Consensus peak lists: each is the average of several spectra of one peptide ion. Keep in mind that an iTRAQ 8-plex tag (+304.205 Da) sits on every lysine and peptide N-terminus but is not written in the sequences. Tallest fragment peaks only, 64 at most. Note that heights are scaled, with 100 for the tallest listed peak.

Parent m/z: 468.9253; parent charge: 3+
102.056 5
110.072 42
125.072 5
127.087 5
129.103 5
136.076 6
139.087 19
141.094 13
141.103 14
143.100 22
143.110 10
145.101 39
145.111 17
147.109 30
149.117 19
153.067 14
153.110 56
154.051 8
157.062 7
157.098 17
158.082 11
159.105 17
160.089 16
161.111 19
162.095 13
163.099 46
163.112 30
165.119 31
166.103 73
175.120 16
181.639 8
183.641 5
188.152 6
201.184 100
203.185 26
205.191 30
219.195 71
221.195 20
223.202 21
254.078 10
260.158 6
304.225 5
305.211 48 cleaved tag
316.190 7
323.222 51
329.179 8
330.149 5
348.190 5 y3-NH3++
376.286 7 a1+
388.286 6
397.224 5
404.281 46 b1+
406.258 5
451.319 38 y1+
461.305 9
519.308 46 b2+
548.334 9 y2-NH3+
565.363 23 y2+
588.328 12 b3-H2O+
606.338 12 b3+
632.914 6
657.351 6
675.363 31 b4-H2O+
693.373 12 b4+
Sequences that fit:
1) VDSSM[+15.9949]NK - 0.99
Source protein: Osmotically-inducible protein Y (osmY, P0AFH8)
Taxon: Escherichia coli

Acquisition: Sample: Escherichia coli. Fragmentation was done with HCD.